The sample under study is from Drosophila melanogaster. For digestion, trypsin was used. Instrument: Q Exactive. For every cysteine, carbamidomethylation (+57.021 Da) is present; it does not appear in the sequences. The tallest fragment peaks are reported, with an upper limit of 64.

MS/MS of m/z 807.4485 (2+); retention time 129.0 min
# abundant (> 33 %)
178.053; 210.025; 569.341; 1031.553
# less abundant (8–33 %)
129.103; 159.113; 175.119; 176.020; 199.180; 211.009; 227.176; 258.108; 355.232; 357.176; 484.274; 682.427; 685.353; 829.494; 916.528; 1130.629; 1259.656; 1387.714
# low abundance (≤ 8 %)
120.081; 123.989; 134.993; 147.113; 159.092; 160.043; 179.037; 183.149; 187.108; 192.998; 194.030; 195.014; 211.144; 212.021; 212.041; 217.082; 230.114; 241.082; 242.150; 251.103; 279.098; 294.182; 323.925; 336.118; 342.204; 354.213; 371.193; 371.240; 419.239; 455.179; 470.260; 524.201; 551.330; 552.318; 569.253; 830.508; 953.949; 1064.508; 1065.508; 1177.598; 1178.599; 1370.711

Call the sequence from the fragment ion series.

At charge 2+, a precursor m/z of 807.4485 gives a neutral mass of 1612.882 Da.

y series read C-terminus first; origin at water plus a proton (19.018):
y1 175.119: +156.101 = R
y3 371.240: +196.121 = a gap that fits P + V (order open)
y5 569.341: +198.101 = a gap that fits P + T (order open)
y6 682.427: +113.086 = L/I
y7 829.494: +147.067 = F
y8 916.528: +87.034 = S
y9 1031.553: +115.025 = D
y10 1130.629: +99.076 = V
y11 1259.656: +129.027 = E
y12 1387.714: +128.058 = Q
From the final y ion to the whole peptide (MH+): 226.18 = possibly L/I + L/I

b series, read from the N-terminus, starting from a proton (1.007):
b2 227.176: +226.169 = possibly L/I + L/I
b3 355.232: +128.056 = Q
b4 484.274: +129.042 = E

Partial sequence: [gap 226.169]QEVDSFL[gap 198.101][gap 196.121]R. Any L could be I.

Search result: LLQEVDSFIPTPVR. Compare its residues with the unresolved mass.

- LL: calculated 226.168, observed 226.169
- PT: calculated 198.100, observed 198.101
- PV: calculated 196.121, observed 196.121
Whole peptide: calculated 1612.882 Da, measured 1612.882.

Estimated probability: 0.99
Peak annotations:
569.341 y5+
1031.553 y9+
1130.629 y10+
199.180 a2+
1259.656 y11+
916.528 y8+
682.427 y6+
258.108 internal QE
1387.714 y12+
227.176 b2+
355.232 b3+
685.353 y12-H2O++
484.274 b4+
829.494 y7+
175.119 y1+
357.176 internal QEV
371.240 y3+
242.150 internal LQ
1370.711 y12-NH3+
230.114 internal QE-CO
183.149 internal IP-CO
120.081 immonium F
552.318 y5-NH3+
371.193 internal LQE
211.144 internal IP
470.260 internal LQEV
551.330 y5-H2O+
354.213 y3-NH3+